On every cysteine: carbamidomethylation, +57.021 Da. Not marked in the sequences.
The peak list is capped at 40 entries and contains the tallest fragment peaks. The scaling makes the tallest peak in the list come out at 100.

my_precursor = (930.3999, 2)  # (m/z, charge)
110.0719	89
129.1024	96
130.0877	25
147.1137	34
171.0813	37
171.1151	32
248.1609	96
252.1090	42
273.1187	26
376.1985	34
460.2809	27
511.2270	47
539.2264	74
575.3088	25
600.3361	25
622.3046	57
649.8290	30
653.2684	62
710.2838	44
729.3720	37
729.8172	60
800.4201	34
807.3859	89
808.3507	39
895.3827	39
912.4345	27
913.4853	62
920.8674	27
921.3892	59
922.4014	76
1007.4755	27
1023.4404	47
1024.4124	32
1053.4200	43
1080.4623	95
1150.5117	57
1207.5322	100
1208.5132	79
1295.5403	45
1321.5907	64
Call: ANSEHNGPMDGQSGTETK
Assignment confidence: confident
Alternatives: none in contention
Mods: none
Chemical formula: C72H114N24O32S
Monoisotopic mass: 1858.7752 Da
Mass error: +5.4 ppm
Backbone bonds with an ion: 10 of 17
Taxon: Homo sapiens
Precursor neutral mass: 1858.785 Da
Identified fragments: 110.0719: imm. H; 129.1024: y1-18; 130.0877: y1-17; 147.1137: y1; 248.1609: y2; 252.1090: internal-HN; 273.1187: b3; 511.2270: a5; 539.2264: b5; 622.3046: y6; 653.2684: b6; 710.2838: b7; 729.8172: y14^2; 807.3859: y8; 921.3892: parent-18^2; 922.4014: y9; 1053.4200: b10; 1150.5117: y11; 1207.5322: y12; 1321.5907: y13

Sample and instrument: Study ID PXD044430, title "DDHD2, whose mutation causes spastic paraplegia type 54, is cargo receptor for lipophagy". Organism: Homo sapiens. Sample details: strain: 293T; material: cell lysate; genotype: FLAG-DDHD2 overexpression; treatment: oleic acid; extract: anti-FLAG immunoprecipitation. Enzymatic digestion was performed using trypsin. Fragmentation was carried out by HCD, with Orbitrap Fusion Lumos as the instrument.